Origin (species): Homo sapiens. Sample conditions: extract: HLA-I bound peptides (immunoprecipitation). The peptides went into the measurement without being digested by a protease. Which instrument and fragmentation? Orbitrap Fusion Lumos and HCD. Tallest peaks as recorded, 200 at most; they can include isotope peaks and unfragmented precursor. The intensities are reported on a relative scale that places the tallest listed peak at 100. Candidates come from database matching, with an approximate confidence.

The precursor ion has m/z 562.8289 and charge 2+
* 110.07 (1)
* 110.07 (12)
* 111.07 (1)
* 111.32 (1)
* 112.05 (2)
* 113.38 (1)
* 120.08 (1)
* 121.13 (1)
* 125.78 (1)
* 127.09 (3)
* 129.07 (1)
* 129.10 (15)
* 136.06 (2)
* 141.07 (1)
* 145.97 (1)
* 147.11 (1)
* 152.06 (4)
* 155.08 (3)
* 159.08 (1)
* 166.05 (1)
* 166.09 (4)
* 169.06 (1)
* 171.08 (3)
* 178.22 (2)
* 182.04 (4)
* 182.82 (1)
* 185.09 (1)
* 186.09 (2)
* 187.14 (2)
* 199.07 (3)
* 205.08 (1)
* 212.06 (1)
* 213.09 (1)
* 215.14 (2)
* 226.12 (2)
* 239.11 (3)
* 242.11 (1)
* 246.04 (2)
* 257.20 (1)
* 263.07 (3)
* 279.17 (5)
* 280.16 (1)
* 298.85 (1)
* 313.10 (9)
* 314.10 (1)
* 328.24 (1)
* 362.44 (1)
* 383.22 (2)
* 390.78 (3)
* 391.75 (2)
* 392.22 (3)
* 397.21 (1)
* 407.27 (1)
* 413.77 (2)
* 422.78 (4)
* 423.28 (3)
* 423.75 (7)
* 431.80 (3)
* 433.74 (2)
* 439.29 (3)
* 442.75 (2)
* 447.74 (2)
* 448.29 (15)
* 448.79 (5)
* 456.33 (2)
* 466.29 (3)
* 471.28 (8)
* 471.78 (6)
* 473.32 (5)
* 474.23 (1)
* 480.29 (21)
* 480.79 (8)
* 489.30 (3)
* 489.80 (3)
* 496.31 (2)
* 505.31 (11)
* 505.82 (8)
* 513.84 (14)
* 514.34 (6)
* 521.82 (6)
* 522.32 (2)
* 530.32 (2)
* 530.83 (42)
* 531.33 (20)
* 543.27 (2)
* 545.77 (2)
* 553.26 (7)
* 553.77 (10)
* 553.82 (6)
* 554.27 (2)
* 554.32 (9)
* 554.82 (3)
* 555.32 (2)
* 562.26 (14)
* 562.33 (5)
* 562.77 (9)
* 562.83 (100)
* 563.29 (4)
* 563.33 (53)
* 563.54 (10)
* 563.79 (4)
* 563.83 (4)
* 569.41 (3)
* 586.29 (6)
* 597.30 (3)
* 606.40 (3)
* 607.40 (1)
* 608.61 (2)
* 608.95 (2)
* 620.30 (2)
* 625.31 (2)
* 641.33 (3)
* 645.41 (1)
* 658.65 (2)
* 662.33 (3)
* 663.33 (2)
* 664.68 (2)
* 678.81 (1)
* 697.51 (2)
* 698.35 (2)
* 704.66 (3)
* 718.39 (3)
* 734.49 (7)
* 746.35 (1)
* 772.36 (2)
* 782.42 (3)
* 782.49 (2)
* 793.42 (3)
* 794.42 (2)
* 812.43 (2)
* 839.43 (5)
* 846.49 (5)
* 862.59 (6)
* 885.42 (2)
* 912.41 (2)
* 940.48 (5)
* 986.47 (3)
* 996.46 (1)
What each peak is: y1 = 166.09; y2 = 279.17; y3 = 407.27; y5 = 606.40; y6 = 734.49; y7 = 862.59; y7++ = 431.80; y8++ = 505.31; b2 = 263.07; b6 = 718.39; b7 = 846.49; b7++ = 423.75; b8++ = 480.29; y8-CH4SO++ = 473.32; b2-CH4SO = 199.07; b7-CH4SO = 782.49; b8-H2O++ = 471.28; b8-NH3++ = 471.78; parent-CH4SO++ = 530.83; parent-H2O++ = 553.82; parent-NH3++ = 554.32; parent++ = 562.83; internal KKA = 328.24; internal KKKA = 456.33; immonium F = 120.08; b8++ isotope = 480.79; y8++ isotope = 505.82; parent-CH4SO++ isotope = 531.33; parent-NH3++ isotope = 554.82; parent++ isotope = 563.33; parent++ 2nd isotope = 563.83; y5 isotope = 607.40
Interpretation: DM[Oxidation]KKKAKLF, near certain, 99%
Mass error: +0.8 ppm
Explained intensity: 52%
Backbone bonds with an ion: 7 of 8
Organism: Homo sapiens
Neutral mass: 1123.643 Da
Order taken from the database: K5-A6